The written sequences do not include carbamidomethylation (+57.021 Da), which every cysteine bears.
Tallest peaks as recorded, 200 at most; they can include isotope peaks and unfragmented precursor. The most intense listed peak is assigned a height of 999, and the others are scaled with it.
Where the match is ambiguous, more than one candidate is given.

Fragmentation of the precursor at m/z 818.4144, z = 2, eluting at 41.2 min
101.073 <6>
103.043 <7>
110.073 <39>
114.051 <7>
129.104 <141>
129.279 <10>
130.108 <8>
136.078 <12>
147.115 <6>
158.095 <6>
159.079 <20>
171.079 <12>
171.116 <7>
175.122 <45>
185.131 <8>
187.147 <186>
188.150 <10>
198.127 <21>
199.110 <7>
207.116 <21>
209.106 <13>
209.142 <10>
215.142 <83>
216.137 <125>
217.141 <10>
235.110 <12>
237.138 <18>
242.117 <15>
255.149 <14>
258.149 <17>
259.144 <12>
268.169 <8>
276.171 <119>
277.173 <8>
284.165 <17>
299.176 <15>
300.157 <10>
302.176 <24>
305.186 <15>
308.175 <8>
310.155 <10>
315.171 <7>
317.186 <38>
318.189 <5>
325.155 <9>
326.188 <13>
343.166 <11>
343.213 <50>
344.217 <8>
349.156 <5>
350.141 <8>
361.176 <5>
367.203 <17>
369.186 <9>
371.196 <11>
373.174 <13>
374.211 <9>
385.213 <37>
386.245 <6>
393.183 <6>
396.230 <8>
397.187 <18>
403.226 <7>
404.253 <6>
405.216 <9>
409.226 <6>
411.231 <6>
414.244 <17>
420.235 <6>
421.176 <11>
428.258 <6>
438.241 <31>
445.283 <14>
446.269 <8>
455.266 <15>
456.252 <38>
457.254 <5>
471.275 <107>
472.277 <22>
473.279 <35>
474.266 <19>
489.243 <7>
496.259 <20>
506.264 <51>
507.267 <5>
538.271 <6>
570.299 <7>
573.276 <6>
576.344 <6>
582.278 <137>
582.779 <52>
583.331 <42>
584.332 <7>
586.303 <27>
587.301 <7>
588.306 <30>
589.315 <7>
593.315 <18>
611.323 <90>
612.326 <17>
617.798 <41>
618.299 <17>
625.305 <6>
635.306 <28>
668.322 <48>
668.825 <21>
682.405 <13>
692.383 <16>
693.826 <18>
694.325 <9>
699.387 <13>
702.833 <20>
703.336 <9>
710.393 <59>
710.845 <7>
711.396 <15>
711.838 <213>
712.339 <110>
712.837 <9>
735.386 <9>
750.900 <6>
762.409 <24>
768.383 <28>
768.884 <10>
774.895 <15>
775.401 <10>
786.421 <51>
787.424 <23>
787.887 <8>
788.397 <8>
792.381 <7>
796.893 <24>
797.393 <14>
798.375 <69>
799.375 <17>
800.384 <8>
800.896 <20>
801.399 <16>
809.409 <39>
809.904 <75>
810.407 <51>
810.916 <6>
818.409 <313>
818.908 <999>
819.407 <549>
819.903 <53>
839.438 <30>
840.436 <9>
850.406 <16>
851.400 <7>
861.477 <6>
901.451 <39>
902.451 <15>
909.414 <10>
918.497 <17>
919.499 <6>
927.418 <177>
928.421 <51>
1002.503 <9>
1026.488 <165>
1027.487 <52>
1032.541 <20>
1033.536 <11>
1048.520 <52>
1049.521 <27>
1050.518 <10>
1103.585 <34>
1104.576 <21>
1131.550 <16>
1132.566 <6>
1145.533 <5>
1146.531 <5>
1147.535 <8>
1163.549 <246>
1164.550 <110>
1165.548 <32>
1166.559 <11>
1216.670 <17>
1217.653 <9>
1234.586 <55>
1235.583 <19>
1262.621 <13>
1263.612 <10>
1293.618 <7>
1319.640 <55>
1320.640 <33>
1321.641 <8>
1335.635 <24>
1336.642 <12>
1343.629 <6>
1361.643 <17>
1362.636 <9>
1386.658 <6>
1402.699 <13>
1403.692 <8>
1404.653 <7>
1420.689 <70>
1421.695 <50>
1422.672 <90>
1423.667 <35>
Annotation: 158.095 y1-NH3, 175.122 y1, 198.127 b2-H2O, 199.110 b2-NH3, 216.137 b2, 217.141 b2 isotope, 258.149 internal-TGV, 299.176 b3-H2O, 300.157 b3-NH3, 317.186 b3, 318.189 b3 isotope, 326.188 y3-NH3, 343.213 y3, 344.217 y3 isotope, 350.141 internal-FDS, 373.174 internal-TGVD, 374.211 b4, 386.245 internal-KTGV, 445.283 a5, 455.266 b5-H2O, 456.252 b5-NH3, 457.254 b5-NH3 isotope, 471.275 y5, 472.277 y5 isotope, 473.279 b5, 570.299 b6-H2O, 573.276 y11-H2O++, 582.278 y11++, 582.779 y11++ isotope, 586.303 y6, 587.301 y6 isotope, 588.306 b6, 589.315 b6 isotope, 699.387 y7, 710.845 y14++, 774.895 y15++, 775.401 y15++ isotope, 786.421 y8, 787.424 y8 isotope, 809.409 precursor-H2O++, 809.904 precursor-NH3++, 810.407 precursor-NH3++ isotope, 810.916 precursor-NH3++ 2nd isotope, 818.409 precursor++, 850.406 b8, 901.451 y9, 902.451 y9 isotope, 1048.520 y10, 1049.521 y10 isotope, 1050.518 y10 2nd isotope, 1145.533 y11-H2O, 1146.531 y11-NH3, 1147.535 b11-H2O, 1163.549 y11, 1164.550 y11 isotope, 1165.548 y11 2nd isotope, 1166.559 y11 3rd isotope, 1262.621 y12, 1293.618 b13, 1319.640 y13, 1320.640 y13 isotope, 1321.641 y13 2nd isotope, 1420.689 y14, 1421.695 y14 isotope
Peptide matches:
  SKTGVDFDSLDGAPAR, 99%
Modifications: none | Formula: C69H110N20O26 | Calculated mass: 1634.7900 Da | Precursor error: +14.8 ppm | Explained intensity: 32% | Neutral mass: 1634.814 Da | Residues the ladder does not order: G12-A13, P14-A15
Probable second peptide in the scan: AYNAIANGVGETAVSAK [z=2] - 147.115 y1, 235.110 b2, 305.186 y3, 349.156 b3, 404.253 y4, 576.344 y6, 762.409 y8, 861.477 y9, 918.497 y10, 1032.541 y11, 1103.585 y12, 1216.670 y13

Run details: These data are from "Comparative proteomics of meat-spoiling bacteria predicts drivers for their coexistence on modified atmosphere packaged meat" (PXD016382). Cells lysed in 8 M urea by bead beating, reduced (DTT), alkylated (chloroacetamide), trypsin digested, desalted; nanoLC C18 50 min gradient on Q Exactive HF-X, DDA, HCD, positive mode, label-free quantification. Experimental condition: material: bacterial cells; medium: meat simulation medium; time: exponential growth phase. The proteins underwent trypsin digestion. Acquisition: HCD on Q Exactive HF-X.